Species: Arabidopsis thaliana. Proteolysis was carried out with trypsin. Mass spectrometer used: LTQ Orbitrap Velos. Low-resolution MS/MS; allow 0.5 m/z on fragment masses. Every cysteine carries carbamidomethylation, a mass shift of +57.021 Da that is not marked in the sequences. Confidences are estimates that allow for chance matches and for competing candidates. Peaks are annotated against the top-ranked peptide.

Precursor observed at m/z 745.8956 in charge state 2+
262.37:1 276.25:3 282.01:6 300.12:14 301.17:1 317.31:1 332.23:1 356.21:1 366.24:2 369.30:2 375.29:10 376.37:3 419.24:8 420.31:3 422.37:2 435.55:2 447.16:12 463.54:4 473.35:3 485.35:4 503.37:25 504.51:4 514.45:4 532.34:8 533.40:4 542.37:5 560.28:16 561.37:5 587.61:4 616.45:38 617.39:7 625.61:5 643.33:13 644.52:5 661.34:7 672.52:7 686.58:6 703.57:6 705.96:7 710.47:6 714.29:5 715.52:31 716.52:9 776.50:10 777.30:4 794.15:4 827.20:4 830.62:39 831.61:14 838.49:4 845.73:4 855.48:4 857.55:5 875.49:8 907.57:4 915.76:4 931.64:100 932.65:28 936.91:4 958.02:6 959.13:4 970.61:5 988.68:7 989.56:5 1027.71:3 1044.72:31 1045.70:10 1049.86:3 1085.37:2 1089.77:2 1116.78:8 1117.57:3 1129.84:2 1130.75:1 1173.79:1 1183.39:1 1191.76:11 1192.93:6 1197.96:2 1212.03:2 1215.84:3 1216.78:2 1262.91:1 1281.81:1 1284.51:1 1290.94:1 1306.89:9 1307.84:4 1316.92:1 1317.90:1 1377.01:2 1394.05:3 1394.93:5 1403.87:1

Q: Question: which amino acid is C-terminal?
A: R (arginine).

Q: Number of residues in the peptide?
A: The peptide has 13 residues.

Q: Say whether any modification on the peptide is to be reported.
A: Modifications to report: none.

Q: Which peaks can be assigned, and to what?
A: 276.25 [y2 +TR], 375.29 [y3 +V], 503.37 [y4 +Q], 616.45 [y5 +L], 715.52 [y6 +V], 830.62 [y7 +D], 931.64 [y8 +T], 1044.72 [y9 +L], 1191.76 [y10 +F], 1306.89 [y11 +D], 300.12 [b3 +PSD], 447.16 [b4 +F], 560.28 [b5 +L], 661.34 [b6 +T], 776.50 [b7 +D], 875.49 [b8 +V], 988.68 [b9 +L], 1215.84 [b11 +QV], 485.35 [y4-H2O], 1027.71 [y9-NH3], 542.37 [b5-H2O], 643.33 [b6-H2O], 857.55 [b8-H2O], 970.61 [b9-H2O], 419.24 [a4], 532.34 [a5], 376.37 [y3 M+1], 504.51 [y4 M+1], 561.37 [b5 M+1], 617.39 [y5 M+1], 644.52 [b6-H2O M+1], 716.52 [y6 M+1], 777.30 [b7 M+1], 831.61 [y7 M+1], 932.65 [y8 M+1], 989.56 [b9 M+1], 1045.70 [y9 M+1], 1192.93 [y10 M+1], 1216.78 [b11 M+1], 1307.84 [y11 M+1]

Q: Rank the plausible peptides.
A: PSDFLTDVLQVTR
Est. probability: 99%

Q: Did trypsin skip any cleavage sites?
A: No.

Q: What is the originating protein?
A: Flowering time control protein FPA (FPA, Q8LPQ9), residues 538 to 550; the same sequence is also encoded elsewhere (other genes: 4).